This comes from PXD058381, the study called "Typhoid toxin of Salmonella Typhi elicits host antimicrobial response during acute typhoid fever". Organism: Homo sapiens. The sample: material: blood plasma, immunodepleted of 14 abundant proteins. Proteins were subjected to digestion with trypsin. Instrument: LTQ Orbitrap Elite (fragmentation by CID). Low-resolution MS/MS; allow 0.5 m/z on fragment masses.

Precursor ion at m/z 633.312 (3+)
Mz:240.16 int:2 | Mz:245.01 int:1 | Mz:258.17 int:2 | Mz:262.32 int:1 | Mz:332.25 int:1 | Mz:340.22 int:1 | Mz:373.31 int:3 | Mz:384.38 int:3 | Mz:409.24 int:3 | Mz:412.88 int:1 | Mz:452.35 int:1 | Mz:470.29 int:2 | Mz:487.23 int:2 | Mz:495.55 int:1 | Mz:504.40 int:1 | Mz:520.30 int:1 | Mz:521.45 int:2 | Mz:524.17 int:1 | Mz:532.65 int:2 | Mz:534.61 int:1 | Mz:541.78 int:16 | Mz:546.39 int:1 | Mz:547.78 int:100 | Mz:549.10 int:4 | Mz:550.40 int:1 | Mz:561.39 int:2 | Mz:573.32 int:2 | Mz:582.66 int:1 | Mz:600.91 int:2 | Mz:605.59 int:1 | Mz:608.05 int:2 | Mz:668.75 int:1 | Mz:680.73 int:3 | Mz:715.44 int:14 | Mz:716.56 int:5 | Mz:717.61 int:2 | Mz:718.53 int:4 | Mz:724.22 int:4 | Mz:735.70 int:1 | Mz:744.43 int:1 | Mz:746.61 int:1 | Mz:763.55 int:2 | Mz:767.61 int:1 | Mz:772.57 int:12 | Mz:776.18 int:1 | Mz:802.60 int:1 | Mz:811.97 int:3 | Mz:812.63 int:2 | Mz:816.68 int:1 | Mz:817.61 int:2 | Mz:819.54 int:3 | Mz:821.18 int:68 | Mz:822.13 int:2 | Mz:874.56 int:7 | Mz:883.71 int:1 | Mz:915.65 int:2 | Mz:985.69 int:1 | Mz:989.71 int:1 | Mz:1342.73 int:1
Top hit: EQPPSLTRN[Deamidated]GPLSC[Carbamidomethyl]GQR
Estimated confidence: 98%
Alternative assignments: n/a
Modifications: deamidation on N9 and carbamidomethylation on C14
Chemical formula: C77H128N26O28S
Calculated mass: 1896.9112 Da
Matched intensity: 64%
Annotated peaks:
- b2, 258.17
- y7^2+, 409.24
- y15^3+, 547.78
- y13^2+, 724.22
- y14-H2O^2+, 763.55
- y14^2+, 772.57
- y15-H2O^2+, 811.97
- y15^2+, 821.18
- y8, 874.56